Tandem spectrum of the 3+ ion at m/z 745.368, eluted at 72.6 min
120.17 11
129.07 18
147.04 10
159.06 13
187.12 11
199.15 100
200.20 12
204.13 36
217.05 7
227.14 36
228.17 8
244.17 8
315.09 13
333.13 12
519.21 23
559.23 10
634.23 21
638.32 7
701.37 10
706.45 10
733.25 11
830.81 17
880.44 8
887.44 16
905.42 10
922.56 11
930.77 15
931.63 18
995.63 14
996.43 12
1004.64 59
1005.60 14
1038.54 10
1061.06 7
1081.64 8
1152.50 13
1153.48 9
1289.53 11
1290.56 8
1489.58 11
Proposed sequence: IIFSLNEQHNGTFVDWEGK
Confidence: firm
Modified residues: none; Intensity explained: 76%; Cleavages seen: 15 of 18; From protein: MGC131374 protein (MGC147117.S, Q3KPR2); Location: 229-247; Organism: Xenopus laevis; Precursor neutral mass: 2233.082 Da; Order not fixed by the main ion series: N6-Q8, G11-T12
Peak assignments:
147.04 → y1
204.13 → y2
333.13 → y3
519.21 → y4
634.23 → y5
733.25 → y6
880.44 → y7
1038.54 → y9
1152.50 → y10
1289.53 → y11
830.81 → y14 2+
887.44 → y15 2+
930.77 → y16 2+
1004.64 → y17 2+
1061.06 → y18 2+
227.14 → b2
129.07 → y1-H2O
187.12 → y2-NH3
315.09 → y3-H2O
995.63 → y17-H2O 2+
199.15 → a2
120.17 → F immonium
159.06 → W immonium
1153.48 → y10 isotope
1290.56 → y11 isotope

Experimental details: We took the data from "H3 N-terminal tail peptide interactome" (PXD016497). In terms of species, the sample is from Xenopus laevis. Sample details: material: egg extract; extract: biotinylated H3.3 N-terminal tail peptide pull-down, streptavidin beads. enzyme=trypsin. Acquisition: HCD on Orbitrap Fusion. Fragment m/z values are accurate only to about 0.5.